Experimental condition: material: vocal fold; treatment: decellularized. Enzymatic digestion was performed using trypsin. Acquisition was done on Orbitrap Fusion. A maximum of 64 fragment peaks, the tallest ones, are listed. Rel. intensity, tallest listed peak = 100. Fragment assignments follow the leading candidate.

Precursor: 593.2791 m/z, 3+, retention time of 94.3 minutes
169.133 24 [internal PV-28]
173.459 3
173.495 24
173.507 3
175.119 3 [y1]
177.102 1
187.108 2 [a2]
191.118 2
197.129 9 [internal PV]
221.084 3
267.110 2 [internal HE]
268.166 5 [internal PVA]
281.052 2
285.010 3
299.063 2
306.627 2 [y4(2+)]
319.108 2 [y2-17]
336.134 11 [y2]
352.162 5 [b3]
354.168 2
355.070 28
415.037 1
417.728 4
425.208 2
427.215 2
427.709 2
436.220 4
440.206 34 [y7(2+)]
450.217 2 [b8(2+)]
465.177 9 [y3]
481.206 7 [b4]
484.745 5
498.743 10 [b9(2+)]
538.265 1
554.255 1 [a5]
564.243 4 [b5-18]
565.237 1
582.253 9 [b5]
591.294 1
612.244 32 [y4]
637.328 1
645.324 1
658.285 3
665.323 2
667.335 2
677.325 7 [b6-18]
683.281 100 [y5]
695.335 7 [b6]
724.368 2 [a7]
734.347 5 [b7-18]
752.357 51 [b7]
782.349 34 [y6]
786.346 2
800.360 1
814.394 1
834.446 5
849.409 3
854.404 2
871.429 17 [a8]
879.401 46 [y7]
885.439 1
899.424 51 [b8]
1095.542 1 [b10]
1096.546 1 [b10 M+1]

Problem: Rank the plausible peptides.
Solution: DVHETLGFPVAFEC(cm)R (0.99)